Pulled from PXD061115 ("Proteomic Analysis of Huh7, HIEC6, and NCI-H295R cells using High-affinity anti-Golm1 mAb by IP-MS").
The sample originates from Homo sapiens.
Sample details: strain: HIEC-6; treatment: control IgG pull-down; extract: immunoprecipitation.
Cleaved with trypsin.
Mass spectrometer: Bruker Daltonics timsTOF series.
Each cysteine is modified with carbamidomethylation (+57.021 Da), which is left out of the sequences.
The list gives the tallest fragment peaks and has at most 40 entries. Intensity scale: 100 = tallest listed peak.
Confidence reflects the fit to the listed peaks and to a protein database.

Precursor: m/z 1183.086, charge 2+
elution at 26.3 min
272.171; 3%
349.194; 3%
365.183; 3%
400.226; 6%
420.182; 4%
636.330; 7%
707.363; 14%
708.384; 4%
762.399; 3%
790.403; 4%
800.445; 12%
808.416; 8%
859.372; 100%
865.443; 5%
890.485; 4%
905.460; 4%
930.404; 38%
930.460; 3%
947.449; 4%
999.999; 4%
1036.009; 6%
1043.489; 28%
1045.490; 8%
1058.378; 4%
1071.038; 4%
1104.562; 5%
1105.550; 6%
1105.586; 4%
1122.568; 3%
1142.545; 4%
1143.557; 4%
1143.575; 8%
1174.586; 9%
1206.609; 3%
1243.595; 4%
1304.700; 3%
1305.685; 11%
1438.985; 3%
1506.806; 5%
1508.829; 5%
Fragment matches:
272.171 y2
365.183 b4-18
400.226 y3
636.330 b7
707.363 b8
790.403 b9-18
808.416 b9
859.372 y7
865.443 b10
930.404 y8
1043.489 y9
1071.038 y22^2
1104.562 b13-18
1105.550 b13-17
1122.568 b13
1142.545 y10
1143.557 y10+i
1174.586 parent-17^2
1206.609 b14-17
1243.595 y11
1304.700 b15-18
1305.685 b15-17
1506.806 b17
Candidate sequences:
1. [Gln->pyro-Glu]-QIASGPVATGGSITVLAPDSCQPR [99%]
PTMs: cyclisation to pyroglutamate on the N-terminus; Formula: C100H165N29O35S; Calculated monoisotopic mass: 2364.1744 Da; Matched intensity: 77%; Bond coverage: 12 of 23; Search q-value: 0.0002; Order not fixed by the main ion series: Q1-I2, A3-V7, G11-I13, P18-C21, P23-R24